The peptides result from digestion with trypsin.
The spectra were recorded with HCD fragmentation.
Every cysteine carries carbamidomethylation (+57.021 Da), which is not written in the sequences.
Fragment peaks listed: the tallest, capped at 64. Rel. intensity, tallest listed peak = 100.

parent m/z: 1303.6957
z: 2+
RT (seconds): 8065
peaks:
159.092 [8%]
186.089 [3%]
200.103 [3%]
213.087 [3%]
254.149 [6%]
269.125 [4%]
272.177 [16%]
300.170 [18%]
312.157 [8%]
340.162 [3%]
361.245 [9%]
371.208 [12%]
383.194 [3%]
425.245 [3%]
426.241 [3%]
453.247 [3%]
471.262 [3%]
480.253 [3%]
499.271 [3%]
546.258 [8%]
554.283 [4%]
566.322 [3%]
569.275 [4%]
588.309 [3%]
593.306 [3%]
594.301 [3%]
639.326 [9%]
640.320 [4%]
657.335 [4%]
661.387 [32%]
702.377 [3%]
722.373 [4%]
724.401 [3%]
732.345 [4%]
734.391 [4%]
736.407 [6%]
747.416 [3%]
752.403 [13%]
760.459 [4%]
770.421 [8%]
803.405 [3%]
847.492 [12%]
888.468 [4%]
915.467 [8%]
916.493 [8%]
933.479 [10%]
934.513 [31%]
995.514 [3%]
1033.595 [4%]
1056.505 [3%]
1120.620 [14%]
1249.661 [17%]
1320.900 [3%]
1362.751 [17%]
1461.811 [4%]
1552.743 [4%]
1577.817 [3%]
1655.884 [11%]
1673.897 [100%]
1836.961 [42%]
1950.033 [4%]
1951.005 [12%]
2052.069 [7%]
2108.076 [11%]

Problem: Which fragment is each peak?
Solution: 361.245 is y3 +TIK | 661.387 is y7 | 760.459 is y8 +V | 847.492 is y9 +S | 934.513 is y10 +S | 1033.595 is y11 +V | 1120.620 is y12 +S | 1249.661 is y13 +E | 1362.751 is y14 +I | 1461.811 is y15 +V | 1673.897 is y17 +PD | 1836.961 is y18 +Y | 1950.033 is y19 +L | 300.170 is b2 +WL | 371.208 is b3 +A | 499.271 is b4 +Q | 657.335 is b6 +GT | 770.421 is b7 +L | 933.479 is b8 +Y | 1655.884 is y17-H2O | 639.326 is b6-H2O | 752.403 is b7-H2O | 915.467 is b8-H2O | 272.177 is a2 | 186.089 is int(QG) | 200.103 is int(AQ) | 213.087 is int(PD) | 312.157 is int(PDV) | 554.283 is int(PDVIE) | 159.092 is W immonium

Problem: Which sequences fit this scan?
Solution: WLAQGTLYPDVIESVSSVGGSVTIK (prob. 0.99)